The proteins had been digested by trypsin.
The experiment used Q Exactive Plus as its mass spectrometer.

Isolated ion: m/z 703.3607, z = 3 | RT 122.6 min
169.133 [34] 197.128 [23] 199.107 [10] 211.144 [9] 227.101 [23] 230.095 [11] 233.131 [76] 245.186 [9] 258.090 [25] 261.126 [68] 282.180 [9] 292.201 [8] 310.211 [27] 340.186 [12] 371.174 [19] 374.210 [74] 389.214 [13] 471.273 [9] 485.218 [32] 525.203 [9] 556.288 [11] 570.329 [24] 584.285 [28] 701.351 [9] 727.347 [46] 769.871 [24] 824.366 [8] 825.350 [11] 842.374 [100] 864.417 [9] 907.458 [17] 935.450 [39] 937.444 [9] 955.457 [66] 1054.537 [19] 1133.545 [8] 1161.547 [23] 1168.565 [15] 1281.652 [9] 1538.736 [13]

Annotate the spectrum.
197.128: b2-CH4SO; 211.144: int. LP; 230.095: int. PC[+57.0215]-CO; 233.131: a2; 258.090: int. PC[+57.0215]; 261.126: b2; 310.211: b3-CH4SO; 371.174: int. PC[+57.0215]L; 374.210: b3; 389.214: y4; 485.218: int. PC[+57.0215]LN; 570.329: b5; 584.285: int. PC[+57.0215]LNV; 727.347: y8; 769.871: y15^2; 824.366: y9-H2O; 825.350: y9-NH3; 842.374: y9; 937.444: y10-H2O; 955.457: y10; 1054.537: b9; 1168.565: y12; 1281.652: y13; 1538.736: y15

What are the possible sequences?
M[+15.9949]ILPVPC[+57.0215]LNVIN[+0.9840]GGSHAGNK [0.99]

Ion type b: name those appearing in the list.
b2, b3, b5 and b9.

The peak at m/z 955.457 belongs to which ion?
m/z 955.457: y10, the last 10 residues (INGGSHAGNK), charge 1+.